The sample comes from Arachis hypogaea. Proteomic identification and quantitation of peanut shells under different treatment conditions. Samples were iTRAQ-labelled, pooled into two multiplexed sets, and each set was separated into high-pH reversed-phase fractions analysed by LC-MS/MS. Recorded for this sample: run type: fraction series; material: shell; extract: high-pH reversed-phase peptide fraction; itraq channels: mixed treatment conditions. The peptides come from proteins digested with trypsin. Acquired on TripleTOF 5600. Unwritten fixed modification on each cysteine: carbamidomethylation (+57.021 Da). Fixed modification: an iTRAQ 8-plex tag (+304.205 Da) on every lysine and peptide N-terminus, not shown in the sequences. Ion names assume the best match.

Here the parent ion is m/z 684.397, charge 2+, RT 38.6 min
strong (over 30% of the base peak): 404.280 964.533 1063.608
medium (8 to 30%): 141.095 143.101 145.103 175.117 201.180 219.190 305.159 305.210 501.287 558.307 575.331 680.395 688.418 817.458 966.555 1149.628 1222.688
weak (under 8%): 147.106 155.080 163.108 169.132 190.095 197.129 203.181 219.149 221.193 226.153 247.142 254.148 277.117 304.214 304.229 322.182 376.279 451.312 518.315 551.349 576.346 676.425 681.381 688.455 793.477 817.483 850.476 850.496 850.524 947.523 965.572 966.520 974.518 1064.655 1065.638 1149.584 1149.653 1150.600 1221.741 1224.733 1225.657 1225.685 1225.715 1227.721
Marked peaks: 175.117 y1 +R; 322.182 y2 +F; 518.315 y4 +PV; 575.331 y5 +G; 688.418 y6 +I; 817.458 y7 +E; 964.533 y8 +F; 404.280 b1 +V; 551.349 b2 +F; 680.395 b3 +E; 793.477 b4 +I; 850.496 b5 +G; 305.159 y2-NH3; 501.287 y4-NH3; 558.307 y5-NH3; 155.080 int. GP; 169.132 int. PV-CO; 197.129 int. PV; 254.148 int. GPV; 277.117 int. FE
Peptide: VFEIGPVFR
How sure: 99%
Close rivals: none in contention
Bonds covered: 7 of 8 | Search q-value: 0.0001 | Order not fixed by the main ion series: P6-V7